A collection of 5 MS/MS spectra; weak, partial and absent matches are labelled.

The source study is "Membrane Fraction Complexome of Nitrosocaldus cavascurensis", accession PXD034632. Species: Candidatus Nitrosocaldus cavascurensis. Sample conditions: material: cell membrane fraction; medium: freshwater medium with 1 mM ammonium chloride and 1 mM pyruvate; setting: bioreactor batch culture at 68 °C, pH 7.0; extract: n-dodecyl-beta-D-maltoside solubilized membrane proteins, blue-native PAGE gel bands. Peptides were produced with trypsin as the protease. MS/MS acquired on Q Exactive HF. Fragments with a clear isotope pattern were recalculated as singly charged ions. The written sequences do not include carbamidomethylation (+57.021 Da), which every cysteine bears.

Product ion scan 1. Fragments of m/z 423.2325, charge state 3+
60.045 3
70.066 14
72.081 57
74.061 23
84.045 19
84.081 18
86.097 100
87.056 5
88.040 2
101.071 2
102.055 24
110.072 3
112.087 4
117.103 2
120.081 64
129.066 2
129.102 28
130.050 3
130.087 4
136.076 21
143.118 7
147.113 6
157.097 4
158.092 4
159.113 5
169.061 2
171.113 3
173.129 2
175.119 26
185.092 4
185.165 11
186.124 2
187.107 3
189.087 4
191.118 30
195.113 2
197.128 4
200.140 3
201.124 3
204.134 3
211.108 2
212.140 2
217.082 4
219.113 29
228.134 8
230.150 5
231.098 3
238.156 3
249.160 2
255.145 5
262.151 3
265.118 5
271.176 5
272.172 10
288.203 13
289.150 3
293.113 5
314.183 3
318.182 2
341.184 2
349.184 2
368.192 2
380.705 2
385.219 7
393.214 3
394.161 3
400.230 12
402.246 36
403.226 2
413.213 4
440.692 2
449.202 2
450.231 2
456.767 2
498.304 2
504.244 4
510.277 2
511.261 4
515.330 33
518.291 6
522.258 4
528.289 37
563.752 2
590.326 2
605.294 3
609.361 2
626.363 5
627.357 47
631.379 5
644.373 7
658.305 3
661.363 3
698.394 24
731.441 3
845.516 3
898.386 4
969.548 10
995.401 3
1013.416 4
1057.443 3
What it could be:
#1 TKYETELNLR as its M+1 isotope: 0.90
Modifications: none; Monoisotopic mass: 1265.6616 Da; Explained intensity: 40%
Assigned peaks: 74.061: a1, 84.045: immonium E-18, 84.081: immonium K-17, 86.097: immonium L/I, 87.056: immonium N, 102.055: immonium E, 112.087: immonium R-17, 136.076: immonium Y, 158.092: y1-17, 175.119: y1, 212.140: b2-18, 230.150: b2, 271.176: y2-17, 288.203: y2, 385.219: y3-17, 393.214: b3, 394.161: internal YET, 402.246: y3, 498.304: y4-17, 504.244: b4-18, 515.330: y4, 522.258: b4, 605.294: b5-18, 626.363: y5-18, 644.373: y5

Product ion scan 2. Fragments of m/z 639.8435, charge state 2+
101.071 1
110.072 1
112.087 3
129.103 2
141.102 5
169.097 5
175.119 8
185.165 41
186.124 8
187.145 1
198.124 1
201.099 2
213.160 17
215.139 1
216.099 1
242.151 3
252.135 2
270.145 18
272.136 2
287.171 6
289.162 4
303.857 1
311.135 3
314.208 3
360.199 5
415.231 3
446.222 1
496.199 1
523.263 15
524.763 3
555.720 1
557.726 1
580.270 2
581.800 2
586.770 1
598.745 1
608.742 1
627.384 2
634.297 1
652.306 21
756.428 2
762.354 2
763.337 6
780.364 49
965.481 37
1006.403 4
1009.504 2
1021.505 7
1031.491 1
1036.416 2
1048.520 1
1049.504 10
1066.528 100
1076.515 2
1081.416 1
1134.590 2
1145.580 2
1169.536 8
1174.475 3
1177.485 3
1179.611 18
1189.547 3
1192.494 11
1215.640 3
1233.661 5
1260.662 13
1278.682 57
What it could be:
#1 VLEAYTRDVGR: 0.85
Modifications: none; Monoisotopic mass: 1277.6728 Da; Precursor mass error: -0.3 ppm; Explained intensity: 47%
Assigned peaks: 112.087: immonium R-17, 175.119: y1, 185.165: a2, 213.160: b2, 314.208: a3, 524.763: y9-18(2+), 581.800: y10-17(2+), 1048.520: y9-18, 1049.504: y9-17, 1066.528: y9, 1179.611: y10, 1278.682: parent

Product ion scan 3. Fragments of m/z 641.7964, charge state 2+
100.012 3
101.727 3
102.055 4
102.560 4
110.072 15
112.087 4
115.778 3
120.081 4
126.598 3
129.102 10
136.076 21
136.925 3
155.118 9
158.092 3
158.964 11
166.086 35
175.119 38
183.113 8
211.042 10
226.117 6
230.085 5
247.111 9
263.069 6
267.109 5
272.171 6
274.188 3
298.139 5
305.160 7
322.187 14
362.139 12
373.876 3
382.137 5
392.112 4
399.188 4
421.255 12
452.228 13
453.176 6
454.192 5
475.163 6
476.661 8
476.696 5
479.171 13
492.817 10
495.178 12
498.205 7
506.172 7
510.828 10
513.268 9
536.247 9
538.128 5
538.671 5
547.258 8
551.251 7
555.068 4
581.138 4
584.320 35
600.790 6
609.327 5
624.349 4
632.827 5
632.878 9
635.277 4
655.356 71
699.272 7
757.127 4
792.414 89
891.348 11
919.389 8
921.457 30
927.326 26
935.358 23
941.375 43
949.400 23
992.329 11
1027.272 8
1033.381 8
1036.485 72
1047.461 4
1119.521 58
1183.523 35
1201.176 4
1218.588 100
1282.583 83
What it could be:
#1 VM[Oxidation]DEHAYVFR: 0.99
Modifications: oxidation on M2; Monoisotopic mass: 1281.5812 Da; Precursor mass error: -2.3 ppm; Explained intensity: 54%
Assigned peaks: 102.055: immonium E, 110.072: immonium H, 112.087: immonium R-17, 120.081: immonium F, 136.076: immonium Y, 158.092: y1-17, 175.119: y1, 183.113: b2-64, 247.111: b2, 298.139: b3-64, 305.160: y2-17, 322.187: y2, 362.139: b3, 382.137: internal DEH, 392.112: internal M[Oxidation]DE, 421.255: y3, 452.228: y7-18(2+), 453.176: internal DEHA, 584.320: y4, 635.277: b6-64, 655.356: y5, 699.272: b6, 792.414: y6, 921.457: y7, 1036.485: y8, 1119.521: y9-64, 1183.523: y9, 1282.583: parent

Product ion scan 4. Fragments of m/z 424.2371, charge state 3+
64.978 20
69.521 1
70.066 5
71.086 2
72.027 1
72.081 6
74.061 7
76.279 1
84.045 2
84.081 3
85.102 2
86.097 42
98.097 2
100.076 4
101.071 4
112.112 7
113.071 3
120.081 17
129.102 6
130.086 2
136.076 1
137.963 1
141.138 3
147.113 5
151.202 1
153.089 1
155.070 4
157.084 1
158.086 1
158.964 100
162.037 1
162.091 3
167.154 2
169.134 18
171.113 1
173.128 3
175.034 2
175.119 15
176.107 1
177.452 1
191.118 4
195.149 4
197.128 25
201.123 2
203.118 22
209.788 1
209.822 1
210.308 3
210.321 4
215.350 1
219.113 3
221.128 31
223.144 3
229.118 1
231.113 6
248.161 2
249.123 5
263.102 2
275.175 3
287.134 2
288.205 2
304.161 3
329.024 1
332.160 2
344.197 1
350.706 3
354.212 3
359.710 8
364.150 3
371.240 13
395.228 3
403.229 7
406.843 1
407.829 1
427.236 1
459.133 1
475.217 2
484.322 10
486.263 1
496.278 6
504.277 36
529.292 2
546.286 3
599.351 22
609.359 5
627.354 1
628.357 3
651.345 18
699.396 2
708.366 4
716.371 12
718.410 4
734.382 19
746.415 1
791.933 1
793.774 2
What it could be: no confident match

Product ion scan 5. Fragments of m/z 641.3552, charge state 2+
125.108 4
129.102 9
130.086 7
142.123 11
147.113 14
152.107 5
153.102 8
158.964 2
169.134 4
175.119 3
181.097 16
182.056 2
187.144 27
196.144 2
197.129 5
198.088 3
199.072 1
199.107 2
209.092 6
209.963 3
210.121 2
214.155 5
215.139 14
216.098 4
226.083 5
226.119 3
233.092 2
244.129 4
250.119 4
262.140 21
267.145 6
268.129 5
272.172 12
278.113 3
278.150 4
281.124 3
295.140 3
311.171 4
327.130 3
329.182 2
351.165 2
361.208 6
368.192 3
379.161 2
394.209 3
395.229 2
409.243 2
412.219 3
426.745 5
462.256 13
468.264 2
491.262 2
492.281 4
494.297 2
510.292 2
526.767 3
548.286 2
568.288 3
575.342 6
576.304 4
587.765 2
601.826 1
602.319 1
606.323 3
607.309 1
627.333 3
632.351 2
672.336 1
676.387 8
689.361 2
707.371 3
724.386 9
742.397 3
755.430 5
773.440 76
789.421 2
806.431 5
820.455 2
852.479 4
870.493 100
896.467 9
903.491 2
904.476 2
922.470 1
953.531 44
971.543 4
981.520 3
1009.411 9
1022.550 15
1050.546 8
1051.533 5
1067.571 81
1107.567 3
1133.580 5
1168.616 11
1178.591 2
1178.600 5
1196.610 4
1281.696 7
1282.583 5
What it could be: not identified